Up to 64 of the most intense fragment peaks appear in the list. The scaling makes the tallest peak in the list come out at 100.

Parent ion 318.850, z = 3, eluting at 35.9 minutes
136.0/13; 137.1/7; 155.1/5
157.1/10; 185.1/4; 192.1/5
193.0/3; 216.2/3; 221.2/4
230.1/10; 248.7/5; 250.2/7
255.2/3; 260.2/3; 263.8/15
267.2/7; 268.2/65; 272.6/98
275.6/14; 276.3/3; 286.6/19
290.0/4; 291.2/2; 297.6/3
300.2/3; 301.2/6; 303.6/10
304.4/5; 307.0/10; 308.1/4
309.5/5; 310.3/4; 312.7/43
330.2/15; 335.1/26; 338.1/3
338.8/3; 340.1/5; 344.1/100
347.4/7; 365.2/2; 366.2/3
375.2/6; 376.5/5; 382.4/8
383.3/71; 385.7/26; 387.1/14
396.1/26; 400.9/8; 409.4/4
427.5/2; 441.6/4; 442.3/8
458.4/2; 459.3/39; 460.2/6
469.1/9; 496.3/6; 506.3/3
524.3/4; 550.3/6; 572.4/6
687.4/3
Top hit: YR(+10)ELDLK(+8)
Reliability: fairly confident, 95%
Mods: a heavy SILAC label on R2 and a heavy SILAC label on K7 | Molecular formula: C30[13C]12H69N5[15N]6O13 | Intensity explained: 49% | Neutral mass: 953.528 Da
Marked peaks: y1 (155.1), y2 (268.2), y3 (383.3), y4 (496.3), y6²⁺ (396.1), b2 (330.2), b3 (459.3), b3²⁺ (230.1), b4 (572.4), b4²⁺ (286.6), b5 (687.4), b5²⁺ (344.1), b5-H2O²⁺ (335.1), imm Y (136.0), b3 isotope (460.2)

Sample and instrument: Sampled organism(s): Staphylococcus aureus subsp. aureus str. Newman. Digestion: trypsin. The fragmentation method was CID. Fragments were measured at unit resolution, so match them within 0.5 m/z.